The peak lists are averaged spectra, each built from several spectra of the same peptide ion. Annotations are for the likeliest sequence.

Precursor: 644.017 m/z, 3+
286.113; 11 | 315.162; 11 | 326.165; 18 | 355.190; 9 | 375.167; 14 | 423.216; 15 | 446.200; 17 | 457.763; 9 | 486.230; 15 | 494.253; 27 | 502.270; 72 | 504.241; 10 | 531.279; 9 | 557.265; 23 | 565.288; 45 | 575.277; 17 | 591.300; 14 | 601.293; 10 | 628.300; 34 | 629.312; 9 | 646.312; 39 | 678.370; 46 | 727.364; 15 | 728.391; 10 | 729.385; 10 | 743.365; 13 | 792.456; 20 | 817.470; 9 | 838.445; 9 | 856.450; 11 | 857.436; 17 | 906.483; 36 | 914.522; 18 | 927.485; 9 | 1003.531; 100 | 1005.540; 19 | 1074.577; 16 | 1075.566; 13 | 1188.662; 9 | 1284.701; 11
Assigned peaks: 423.22 -> y3 +FEK, 494.25 -> y4 +A, 565.29 -> y5 +A, 678.37 -> y6 +L, 906.48 -> y8 +DL, 1003.53 -> y9 +P, 502.27 -> y9²⁺, 1074.58 -> y10 +A, 1284.70 -> y12 +PL, 504.24 -> b5, 575.28 -> b6 +A, 646.31 -> b7 +A, 743.37 -> b8 +P, 856.45 -> b9 +L, 927.49 -> b10 +A, 486.23 -> b5-H2O, 557.27 -> b6-H2O, 628.30 -> b7-H2O, 838.45 -> b9-H2O, 315.16 -> TAAA internal, 326.17 -> PDL internal, 375.17 -> MTAA internal, 629.31 -> b7-H2O M+1, 1075.57 -> y10 M+1
Potential peptides: {"SIMTAAAPLAPDLLAAFEK": "99%"}
Elemental formula: C88H144N20O26S
Calculated monoisotopic mass: 1929.0281 Da
Backbone bonds with an ion: 11 of 18
Order not fixed by the main ion series: S1-A5, D12-L13, F17-K19

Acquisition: The sample analysed here came from Zea mays. The fragments were produced by CID.